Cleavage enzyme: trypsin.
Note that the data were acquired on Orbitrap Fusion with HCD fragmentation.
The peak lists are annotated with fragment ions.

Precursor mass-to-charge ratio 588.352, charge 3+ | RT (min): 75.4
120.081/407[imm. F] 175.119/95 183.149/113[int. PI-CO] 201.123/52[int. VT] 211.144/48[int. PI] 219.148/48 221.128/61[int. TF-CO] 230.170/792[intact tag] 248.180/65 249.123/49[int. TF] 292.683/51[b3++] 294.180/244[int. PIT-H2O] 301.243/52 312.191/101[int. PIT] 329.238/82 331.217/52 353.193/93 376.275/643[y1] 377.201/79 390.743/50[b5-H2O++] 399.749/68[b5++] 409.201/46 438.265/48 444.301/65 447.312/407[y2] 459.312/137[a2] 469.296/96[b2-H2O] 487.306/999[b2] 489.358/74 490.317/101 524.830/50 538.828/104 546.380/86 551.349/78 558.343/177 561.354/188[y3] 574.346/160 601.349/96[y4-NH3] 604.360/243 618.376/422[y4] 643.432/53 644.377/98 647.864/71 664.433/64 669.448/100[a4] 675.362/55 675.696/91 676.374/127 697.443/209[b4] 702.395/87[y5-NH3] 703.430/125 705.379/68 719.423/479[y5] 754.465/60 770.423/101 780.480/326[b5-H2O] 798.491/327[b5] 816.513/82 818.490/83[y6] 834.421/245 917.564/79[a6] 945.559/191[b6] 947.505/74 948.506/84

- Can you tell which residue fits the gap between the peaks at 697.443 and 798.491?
  It works out to 101.048, which fits threonine (T) (residue mass 101.048).

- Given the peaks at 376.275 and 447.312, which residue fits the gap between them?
  The observed gap, 71.037, agrees with the residue mass of alanine (A), 71.037.

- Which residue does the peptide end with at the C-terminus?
  Lysine (K)

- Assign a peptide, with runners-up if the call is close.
  (ac)-SK(tmt)PITFVTGNAK(tmt)
Chance of being right: 99%

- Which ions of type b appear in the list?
  b2, b3, b4, b5 and b6.